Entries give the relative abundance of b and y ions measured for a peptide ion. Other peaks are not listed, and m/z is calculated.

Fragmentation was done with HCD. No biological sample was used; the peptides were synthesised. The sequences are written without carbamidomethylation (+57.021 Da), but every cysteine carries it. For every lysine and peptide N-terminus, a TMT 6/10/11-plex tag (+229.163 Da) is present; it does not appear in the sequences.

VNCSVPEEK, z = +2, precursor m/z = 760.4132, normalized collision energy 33
-----
329.239=290 <b1>
376.276=220 <y1>
443.282=110 <b2>
505.318=160 <y2>
603.312=100 <b3>
634.361=20 <y3>
690.344=260 <b4>
731.414=999 <y4>
789.413=569 <b5>
830.482=100 <y5>
917.514=90 <y6>
1015.508=80 <b7>
1077.545=70 <y7>
1144.551=80 <b8>
1191.588=200 <y8>
-----

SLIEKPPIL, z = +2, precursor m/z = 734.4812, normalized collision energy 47
-----
245.186=90 <y2>
317.202=999 <b1>
342.239=300 <y3>
430.286=929 <b2>
439.292=559 <y4>
543.370=420 <b3>
563.865=40 <b6(2+)>
672.413=380 <b4>
796.549=20 <y5>
-----

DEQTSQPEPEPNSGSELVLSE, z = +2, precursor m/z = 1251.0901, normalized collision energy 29
-----
148.060=20 <y1>
235.092=80 <y2>
345.197=50 <b1>
348.177=40 <y3>
447.245=20 <y4>
474.240=60 <b2>
560.329=20 <y5>
602.298=110 <b3>
703.346=130 <b4>
790.378=190 <b5>
918.437=999 <b6>
920.457=10 <y9>
1015.489=50 <b7>
1131.553=130 <y11>
1144.532=749 <b8>
1357.648=80 <y13>
1370.627=490 <b10>
1581.723=30 <b12>
1583.744=80 <y15>
-----

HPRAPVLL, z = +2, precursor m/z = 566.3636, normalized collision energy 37
-----
132.102=60 <y1>
245.186=220 <y2>
346.214=140 <b4(2+)>
367.229=679 <b1>
394.740=180 <b5(2+)>
441.307=60 <y4>
444.274=490 <b6(2+)>
464.282=20 <b2>
500.816=529 <b7(2+)>
512.344=30 <y5>
620.383=50 <b3>
668.445=20 <y6>
691.420=30 <b4>
765.498=999 <y7>
887.541=160 <b6>
1000.625=30 <b7>
-----

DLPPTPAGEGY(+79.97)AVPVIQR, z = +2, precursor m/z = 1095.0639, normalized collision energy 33
-----
175.119=120 <y1>
303.178=70 <y2>
345.197=629 <b1>
416.262=110 <y3>
458.281=999 <b2>
515.330=10 <y4>
555.334=190 <b3>
612.383=400 <y5>
652.387=10 <b4>
711.451=30 <y6>
718.850=40 <y13(2+)>
753.434=240 <b5>
769.374=20 <y14(2+)>
782.488=40 <y7>
866.427=689 <y16(2+)>
921.524=60 <b7>
922.969=20 <y17(2+)>
978.546=20 <b8>
1082.539=100 <y9>
1107.588=50 <b9>
1211.582=20 <y10>
1268.604=80 <y11>
1339.641=20 <y12>
1407.640=20 <b11>
1436.693=220 <y13>
1537.741=80 <y14>
1577.745=80 <b13>
1634.794=150 <y15>
1731.847=270 <y16>
1844.931=50 <y17>
-----

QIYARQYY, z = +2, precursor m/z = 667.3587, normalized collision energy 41
-----
182.081=250 <y1>
345.145=60 <y2>
358.229=909 <b1>
431.261=240 <b5(2+)>
471.313=999 <b2>
495.290=40 <b6(2+)>
629.304=70 <y4>
634.376=809 <b3>
700.341=170 <y5>
705.413=430 <b4>
861.514=90 <b5>
863.405=210 <y6>
976.489=160 <y7>
-----

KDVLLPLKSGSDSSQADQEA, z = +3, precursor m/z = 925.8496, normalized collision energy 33
-----
219.098=55 <y2>
294.218=22 <b1(2+)>
347.156=55 <y3>
351.731=577 <b2(2+)>
401.265=289 <b3(2+)>
457.807=766 <b4(2+)>
462.183=22 <y4>
514.349=999 <b5(2+)>
562.876=67 <b6(2+)>
587.428=89 <b1>
619.418=89 <b7(2+)>
702.455=167 <b2>
798.047=455 <b8(2+)>
801.523=111 <b3>
841.563=155 <b9(2+)>
870.074=67 <b10(2+)>
913.590=78 <b11(2+)>
914.608=144 <b4>
971.103=378 <b12(2+)>
1014.619=100 <b13(2+)>
1027.692=322 <b5>
1058.135=167 <b14(2+)>
1122.164=378 <b15(2+)>
1157.683=233 <b16(2+)>
1215.196=455 <b17(2+)>
1279.226=67 <b18(2+)>
-----

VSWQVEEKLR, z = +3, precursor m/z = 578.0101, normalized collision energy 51
-----
175.119=799 <y1>
288.203=110 <y2>
323.234=40 <y3(2+)>
329.239=719 <b1>
387.755=30 <y4(2+)>
416.271=999 <b2>
602.350=280 <b3>
645.461=60 <y3>
730.409=260 <b4>
774.503=60 <y4>
829.477=60 <b5>
903.546=50 <y5>
958.520=50 <b6>
1002.615=60 <y6>
1087.562=20 <b7>
1130.673=30 <y7>
1403.784=20 <y9>
-----

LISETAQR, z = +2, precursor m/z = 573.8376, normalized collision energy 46
-----
175.119=999 <y1>
303.178=60 <y2>
343.254=559 <b1>
374.215=60 <y3>
456.338=240 <b2>
475.262=220 <y4>
543.370=190 <b3>
604.305=30 <y5>
672.413=350 <b4>
691.337=90 <y6>
773.461=140 <b5>
804.421=100 <y7>
844.498=40 <b6>
-----

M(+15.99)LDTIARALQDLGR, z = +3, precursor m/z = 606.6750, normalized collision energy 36
-----
175.119=230 <y1>
232.140=38 <y2>
345.224=999 <y3>
460.251=38 <y4>
556.830=77 <y10(2+)>
588.310=77 <y5>
605.317=77 <b3>
607.354=884 <y11(2+)>
664.868=38 <y12(2+)>
701.394=77 <y6>
721.410=77 <y13(2+)>
737.400=154 <b11(2+)>
772.431=115 <y7>
-----

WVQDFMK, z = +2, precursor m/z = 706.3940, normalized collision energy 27
-----
376.276=300 <y1>
416.250=639 <b1>
507.316=140 <y2>
515.318=430 <b2>
643.377=200 <b3>
654.385=999 <y3>
758.403=859 <b4>
769.412=230 <y4>
897.470=380 <y5>
905.472=90 <b5>
996.539=370 <y6>
1036.512=90 <b6>
-----

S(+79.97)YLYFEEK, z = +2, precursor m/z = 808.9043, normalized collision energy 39
-----
376.276=999 <y1>
397.169=310 <b1>
505.318=689 <y2>
634.361=490 <y3>
673.316=150 <b3>
781.429=689 <y4>
836.379=90 <b4>
944.493=549 <y5>
1057.577=170 <y6>
1220.640=140 <y7>
-----